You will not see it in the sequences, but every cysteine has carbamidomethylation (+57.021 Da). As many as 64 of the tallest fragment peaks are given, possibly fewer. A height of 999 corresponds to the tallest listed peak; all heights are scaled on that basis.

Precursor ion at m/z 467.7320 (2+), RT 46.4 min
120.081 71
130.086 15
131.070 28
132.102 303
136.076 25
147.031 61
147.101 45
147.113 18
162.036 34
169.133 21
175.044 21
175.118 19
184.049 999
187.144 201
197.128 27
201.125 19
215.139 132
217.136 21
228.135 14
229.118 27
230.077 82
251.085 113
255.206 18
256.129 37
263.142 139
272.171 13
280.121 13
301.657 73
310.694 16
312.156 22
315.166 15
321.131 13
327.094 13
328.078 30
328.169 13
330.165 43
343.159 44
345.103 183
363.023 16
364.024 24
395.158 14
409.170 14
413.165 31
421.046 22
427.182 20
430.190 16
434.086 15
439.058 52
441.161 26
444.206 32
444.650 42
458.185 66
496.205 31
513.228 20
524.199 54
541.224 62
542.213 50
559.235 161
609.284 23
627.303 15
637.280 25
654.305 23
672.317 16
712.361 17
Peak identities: [(132.102, "y1 +L"), (263.142, "y2 +M"), (215.139, "b2 +TL"), (330.165, "b3 +D"), (444.206, "b4 +N"), (559.235, "b5 +D"), (672.317, "b6 +I"), (197.128, "b2-18"), (312.156, "b3-18"), (427.182, "b4-17"), (541.224, "b5-18"), (542.213, "b5-17"), (654.305, "b6-18"), (187.144, "a2"), (343.159, "internal-LDN"), (345.103, "internal-DND"), (458.185, "internal-LDND")]
Best match: TLDNDIML (confidence 99%)
Formula: C39H67N9O15S | Intensity explained: 39% | Specificity: one end was not made by the enzyme | Residues whose order the peaks leave open: T1-L2

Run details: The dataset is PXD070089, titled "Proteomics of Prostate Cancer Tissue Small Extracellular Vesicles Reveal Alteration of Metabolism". The sample derives from Mus musculus. Experimental condition: material: prostate tissue small extracellular vesicles; extract: ultracentrifugation with iodixanol density cushion. The proteins were cleaved with trypsin. The measurements used Q Exactive HF as the mass spectrometer and HCD for fragmentation.